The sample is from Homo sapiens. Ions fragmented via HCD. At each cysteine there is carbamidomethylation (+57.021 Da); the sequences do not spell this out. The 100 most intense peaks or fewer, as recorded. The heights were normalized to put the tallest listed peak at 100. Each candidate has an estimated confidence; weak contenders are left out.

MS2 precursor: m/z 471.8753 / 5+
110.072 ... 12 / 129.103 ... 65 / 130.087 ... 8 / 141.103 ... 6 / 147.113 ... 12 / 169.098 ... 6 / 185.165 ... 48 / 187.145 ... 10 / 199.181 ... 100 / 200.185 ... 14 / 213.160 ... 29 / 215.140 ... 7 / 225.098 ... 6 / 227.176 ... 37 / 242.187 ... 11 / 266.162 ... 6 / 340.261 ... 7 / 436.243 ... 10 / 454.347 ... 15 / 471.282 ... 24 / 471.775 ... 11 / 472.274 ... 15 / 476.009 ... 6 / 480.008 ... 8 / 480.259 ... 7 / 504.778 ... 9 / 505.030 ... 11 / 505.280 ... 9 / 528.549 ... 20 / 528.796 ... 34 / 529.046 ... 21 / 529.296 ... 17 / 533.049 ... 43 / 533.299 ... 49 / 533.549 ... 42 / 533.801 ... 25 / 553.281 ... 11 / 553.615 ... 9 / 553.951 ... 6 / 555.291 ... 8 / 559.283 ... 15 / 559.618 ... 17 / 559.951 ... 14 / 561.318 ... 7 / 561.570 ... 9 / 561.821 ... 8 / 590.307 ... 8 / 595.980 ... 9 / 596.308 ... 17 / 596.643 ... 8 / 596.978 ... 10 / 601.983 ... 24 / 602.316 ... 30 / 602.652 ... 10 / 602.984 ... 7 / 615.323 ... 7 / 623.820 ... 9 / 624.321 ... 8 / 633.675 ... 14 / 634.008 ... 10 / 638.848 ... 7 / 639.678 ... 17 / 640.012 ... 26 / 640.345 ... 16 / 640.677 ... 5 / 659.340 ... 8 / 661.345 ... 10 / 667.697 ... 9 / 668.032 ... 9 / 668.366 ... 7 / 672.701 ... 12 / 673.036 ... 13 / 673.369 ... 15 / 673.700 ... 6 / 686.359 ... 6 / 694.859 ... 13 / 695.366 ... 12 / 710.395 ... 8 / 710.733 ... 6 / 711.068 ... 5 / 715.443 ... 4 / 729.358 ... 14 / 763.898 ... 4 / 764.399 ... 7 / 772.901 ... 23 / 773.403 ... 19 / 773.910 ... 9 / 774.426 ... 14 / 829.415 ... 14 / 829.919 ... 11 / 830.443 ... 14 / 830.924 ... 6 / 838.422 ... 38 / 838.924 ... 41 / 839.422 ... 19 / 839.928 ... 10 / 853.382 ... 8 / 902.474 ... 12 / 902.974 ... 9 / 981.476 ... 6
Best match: LILVIKMGVAAHKKSHEESHK
Reliability: 99%
Calculated monoisotopic mass: 2354.3257 Da
Mass error: +6.1 ppm
Intensity explained: 52%
From protein: Protein S100-A8 (S100A8, P05109)
Order not shown by the fragments: G8-V9, S15-H20
Interpreted peaks:
147.113: y1
853.382: y7
981.476: y8
555.291: y9^2+
623.820: y10^2+
659.340: y11^2+
694.859: y12^2+
772.901: y14^2+
838.422: y15^2+
559.283: y15^3+
902.474: y16^2+
601.983: y16^3+
639.678: y17^3+
672.701: y18^3+
710.395: y19^3+
227.176: b2
340.261: b3
129.103: y1-18
130.087: y1-17
266.162: y2-18
763.898: y14-18^2+
829.415: y15-18^2+
199.181: a2
110.072: immonium H
200.185: a2 isotope
559.618: y15^3+ isotope
559.951: y15^3+ 2nd isotope
602.316: y16^3+ isotope
602.652: y16^3+ 2nd isotope
602.984: y16^3+ 3rd isotope
624.321: y10^2+ isotope
640.012: y17^3+ isotope
640.345: y17^3+ 2nd isotope
640.677: y17^3+ 3rd isotope
673.036: y18^3+ isotope
673.369: y18^3+ 2nd isotope
673.700: y18^3+ 3rd isotope
695.366: y12^2+ isotope
710.733: y19^3+ isotope
711.068: y19^3+ 2nd isotope
764.399: y14-18^2+ isotope
773.403: y14^2+ isotope
773.910: y14^2+ 2nd isotope
829.919: y15-18^2+ isotope
838.924: y15^2+ isotope
839.422: y15^2+ 2nd isotope
839.928: y15^2+ 3rd isotope
902.974: y16^2+ isotope